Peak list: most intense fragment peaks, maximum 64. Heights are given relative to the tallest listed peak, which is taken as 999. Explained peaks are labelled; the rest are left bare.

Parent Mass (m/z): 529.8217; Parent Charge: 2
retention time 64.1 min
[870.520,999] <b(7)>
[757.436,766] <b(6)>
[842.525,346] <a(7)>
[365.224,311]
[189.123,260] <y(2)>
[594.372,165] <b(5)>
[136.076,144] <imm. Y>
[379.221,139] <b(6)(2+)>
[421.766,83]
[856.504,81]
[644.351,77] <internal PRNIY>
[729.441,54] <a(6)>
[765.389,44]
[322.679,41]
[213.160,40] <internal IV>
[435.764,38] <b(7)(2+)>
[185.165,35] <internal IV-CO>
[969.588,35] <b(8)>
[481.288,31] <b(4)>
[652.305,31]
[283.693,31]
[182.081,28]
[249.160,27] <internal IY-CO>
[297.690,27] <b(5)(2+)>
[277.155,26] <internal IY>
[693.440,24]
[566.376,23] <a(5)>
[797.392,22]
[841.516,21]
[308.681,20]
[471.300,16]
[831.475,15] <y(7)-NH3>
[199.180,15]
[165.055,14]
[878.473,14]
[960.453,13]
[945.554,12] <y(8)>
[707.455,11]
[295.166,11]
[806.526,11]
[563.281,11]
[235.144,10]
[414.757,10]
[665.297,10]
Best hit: LPRNIYIVA
Confidence: high
Monoisotopic mass: 1057.6284 Da
Mass error: +0.4 ppm
Explained intensity: 79%
Backbone bonds with an ion: 6 of 8
Taxon: Homo sapiens
Neutral mass: 1057.629 Da
Stretches of unproven order: P2-N4

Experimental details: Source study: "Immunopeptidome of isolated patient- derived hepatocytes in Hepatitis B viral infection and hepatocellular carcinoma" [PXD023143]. Taxonomy: Homo sapiens. The peptides were measured without protease digestion. Instrument and fragmentation method: Orbitrap Fusion Lumos, HCD.